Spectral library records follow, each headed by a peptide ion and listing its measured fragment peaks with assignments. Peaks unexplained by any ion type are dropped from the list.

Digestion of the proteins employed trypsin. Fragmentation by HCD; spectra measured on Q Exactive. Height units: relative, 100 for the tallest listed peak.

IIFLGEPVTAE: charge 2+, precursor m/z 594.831
84.045(17) imm. E-H2O
86.097(96) imm. L/I
102.055(24) imm. E
120.081(29) imm. F
130.050(17) y1-H2O
143.118(2) internal LG-CO
145.097(21) internal TA-CO
148.060(100) y1
155.081(5) internal TA-H2O
169.133(16) internal PV-CO
171.112(4) internal LG
173.092(43) internal TA
173.128(29) internal VT-CO
183.113(4) internal VT-H2O
187.071(6) internal GE
197.128(19) internal PV
199.180(62) a2
201.087(11) y2-H2O
201.123(23) internal VT
219.097(65) y2
227.175(49) b2
233.164(11) internal IF-CO
261.160(17) internal IF
280.166(24) internal PVT-H2O
284.123(6) internal GEP
298.176(23) internal PVT
300.156(12) internal LGE
318.181(6) internal FLG
320.145(21) y3
369.214(9) internal PVTA
374.244(31) b3
383.191(2) internal GEPV
431.263(7) internal IFLG
447.224(20) internal FLGE
459.332(4) a4
487.325(5) b4
498.259(8) y5-H2O
516.266(37) y5
544.352(2) b5
673.393(23) b6
770.445(2) b7
Confidence: very high, 99%

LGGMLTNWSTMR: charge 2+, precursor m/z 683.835
104.053(13) imm. M
143.118(14) a2
171.113(22) b2
175.119(15) y1
200.139(4) a3
228.134(53) b3
246.091(15) internal GGM
306.159(4) y2
331.180(17) a4
346.177(6) internal MLT
359.174(25) b4
407.207(8) y3
494.239(35) y4
555.299(4) b6-H2O
618.289(5) y11-H2O++
618.778(4) y11-NH3++
675.317(3) parent-NH3++
680.318(25) y5
794.361(43) y6
877.392(4) y7-H2O
878.380(4) y7-NH3
895.408(100) y7
990.475(5) y8-H2O
991.466(4) y8-NH3
1008.492(52) y8
1139.529(5) y9
1196.554(11) y10
1253.578(22) y11
Confidence: very high, 99%

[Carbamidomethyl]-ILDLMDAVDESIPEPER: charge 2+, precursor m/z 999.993
143.118(58) a1
171.111(7) b1
175.119(38) y1
183.148(8) internal IP-CO
187.070(6) internal DA
201.123(11) internal SI
211.143(7) internal IP
229.117(8) internal LD
256.202(47) a2
284.197(21) b2
286.138(4) internal DAV
399.224(72) b3
401.215(25) y3
512.308(37) b4
627.309(100) y5
643.339(9) b5
740.397(16) y6
758.372(42) b6
827.431(18) y7
829.413(33) b7
928.482(14) b8
956.467(17) y8
1071.494(46) y9
1170.555(25) y10
1241.599(22) y11
1356.627(37) y12
1487.664(29) y13
1600.729(10) y14
1715.787(32) y15
1828.856(4) y16
Confidence: high, 90%